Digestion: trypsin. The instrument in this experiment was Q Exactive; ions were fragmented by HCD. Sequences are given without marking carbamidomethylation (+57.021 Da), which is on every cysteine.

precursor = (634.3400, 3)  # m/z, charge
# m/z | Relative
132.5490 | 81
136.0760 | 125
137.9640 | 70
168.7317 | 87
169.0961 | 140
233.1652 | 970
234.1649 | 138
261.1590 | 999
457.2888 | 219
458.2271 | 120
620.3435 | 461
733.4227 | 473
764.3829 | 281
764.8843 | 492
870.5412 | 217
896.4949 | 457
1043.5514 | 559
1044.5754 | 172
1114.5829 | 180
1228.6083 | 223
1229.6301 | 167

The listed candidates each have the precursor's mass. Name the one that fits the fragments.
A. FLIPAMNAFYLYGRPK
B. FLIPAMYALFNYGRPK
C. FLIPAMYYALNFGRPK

Selected: A, FLIPAMNAFYLYGRPK. The b and y ion matches total 8 for A, 4 for B and 3 for C.

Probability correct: 0.99
Identified fragments:
mz,ion
261.1590,b2
233.1652,a2
1043.5514,y8
764.8843,y13²⁺ M+1
733.4227,y6
620.3435,y5
896.4949,y7
764.3829,y13²⁺
1228.6083,y10
457.2888,y4
1114.5829,y9
169.0961,int(PA)
136.0760,Imm-Y